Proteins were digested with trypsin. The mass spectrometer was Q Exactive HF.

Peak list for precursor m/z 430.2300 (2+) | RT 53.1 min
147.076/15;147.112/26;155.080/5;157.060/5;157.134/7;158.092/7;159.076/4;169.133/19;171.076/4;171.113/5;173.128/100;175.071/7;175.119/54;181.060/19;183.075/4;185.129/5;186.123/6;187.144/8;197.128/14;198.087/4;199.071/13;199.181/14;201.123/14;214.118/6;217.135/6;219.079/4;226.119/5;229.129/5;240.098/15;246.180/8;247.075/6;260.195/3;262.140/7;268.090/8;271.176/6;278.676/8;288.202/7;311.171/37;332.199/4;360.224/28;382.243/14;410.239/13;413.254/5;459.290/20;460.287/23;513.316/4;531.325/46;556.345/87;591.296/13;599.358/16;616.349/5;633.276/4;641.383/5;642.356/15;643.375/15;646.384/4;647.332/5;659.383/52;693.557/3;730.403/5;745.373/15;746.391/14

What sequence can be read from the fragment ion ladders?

For precursor m/z 430.2300 and charge 2+: neutral mass 858.445 Da.

Here is the y series, read from the C-terminus and starting from water plus a proton (19.018):
y1 147.112: +128.094 = K
y2 246.180: +99.068 = V
y3 360.224: +114.044 = N
y4 459.290: +99.066 = V
y5 556.345: +97.055 = P
y6 643.375: +87.030 = S
y7 730.403: +87.028 = S
The whole peptide (MH+) lies 129.05 above the last y ion, matching tentatively E

Reading, N- to C-terminus: {129.05}SSPVNVK (unresolved stretches are given as masses).

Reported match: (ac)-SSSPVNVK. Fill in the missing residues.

Gap 129.05 -> (ac)-S (129.043)
Its calculated mass is 858.445 Da, and the precursor gives 858.445.

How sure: 99%
Fragment annotation: {"y1": 147.112, "y2": 246.180, "y3": 360.224, "y4": 459.290, "y5": 556.345, "y5^2+": 278.676, "y6": 643.375, "y7": 730.403, "b2-18": 199.071, "internal PVN": 311.171, "internal PVNV": 410.239}